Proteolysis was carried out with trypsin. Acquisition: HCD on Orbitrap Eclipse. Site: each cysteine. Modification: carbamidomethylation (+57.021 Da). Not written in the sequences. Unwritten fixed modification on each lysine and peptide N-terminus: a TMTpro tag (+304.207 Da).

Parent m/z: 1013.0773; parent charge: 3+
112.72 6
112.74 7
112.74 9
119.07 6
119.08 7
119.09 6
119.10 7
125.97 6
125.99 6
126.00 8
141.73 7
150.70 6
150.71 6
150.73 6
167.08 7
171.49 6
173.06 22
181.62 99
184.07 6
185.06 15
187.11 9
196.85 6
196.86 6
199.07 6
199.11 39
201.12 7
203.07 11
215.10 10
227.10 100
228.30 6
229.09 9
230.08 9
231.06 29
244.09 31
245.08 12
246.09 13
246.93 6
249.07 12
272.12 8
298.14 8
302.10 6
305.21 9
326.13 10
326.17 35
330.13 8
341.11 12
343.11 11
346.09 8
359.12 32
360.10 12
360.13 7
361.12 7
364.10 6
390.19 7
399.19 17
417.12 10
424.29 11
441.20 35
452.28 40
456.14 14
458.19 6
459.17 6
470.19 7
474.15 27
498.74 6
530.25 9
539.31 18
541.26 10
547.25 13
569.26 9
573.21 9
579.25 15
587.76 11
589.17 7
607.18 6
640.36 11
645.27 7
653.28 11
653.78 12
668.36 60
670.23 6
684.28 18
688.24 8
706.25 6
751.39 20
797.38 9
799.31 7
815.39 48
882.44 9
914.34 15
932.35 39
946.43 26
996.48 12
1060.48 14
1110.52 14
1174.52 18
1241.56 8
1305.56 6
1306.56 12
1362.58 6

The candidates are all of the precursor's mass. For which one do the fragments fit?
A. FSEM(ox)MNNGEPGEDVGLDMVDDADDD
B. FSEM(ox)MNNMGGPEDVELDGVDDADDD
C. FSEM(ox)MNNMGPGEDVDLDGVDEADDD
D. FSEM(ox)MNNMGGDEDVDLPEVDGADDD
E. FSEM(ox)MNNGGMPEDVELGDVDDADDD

(D)
Matched b and y ions: 9 for A, 11 for B, 11 for C, 14 for D and 9 for E.

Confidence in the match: secure, 98%
Interpreted peaks:
GGD internal: 230.08
y2-H2O: 231.06
DGA internal: 244.09
MGG internal: 246.09
y2: 249.07
VDG internal: 272.12
GDE internal: 302.10
whole tag: 305.21
DLP internal: 326.17
DVD internal: 330.13
y3-H2O: 346.09
GGDE internal: 359.12
DED internal: 360.10
MNN internal: 360.13
MGGD internal: 361.12
y3: 364.10
y4-H2O: 417.12
a1: 424.29
PEVD internal: 441.20
b1: 452.28
DEDV internal: 459.17
y5-H2O: 474.15
b2: 539.31
PEVDGA internal: 569.26
y6-H2O: 589.17
y6: 607.18
a3: 640.36
b3: 668.36
y7-H2O: 688.24
y7: 706.25
b4-CH4SO: 751.39
b4-H2O: 797.38
b4: 815.39
b5-CH4SO: 882.44
y9-H2O: 914.34
y9: 932.35
b5: 946.43
b6-CH4SO: 996.48
b6: 1060.48
b7-CH4SO: 1110.52
b7: 1174.52
b8-CH4SO: 1241.56
b8: 1305.56
b9: 1362.58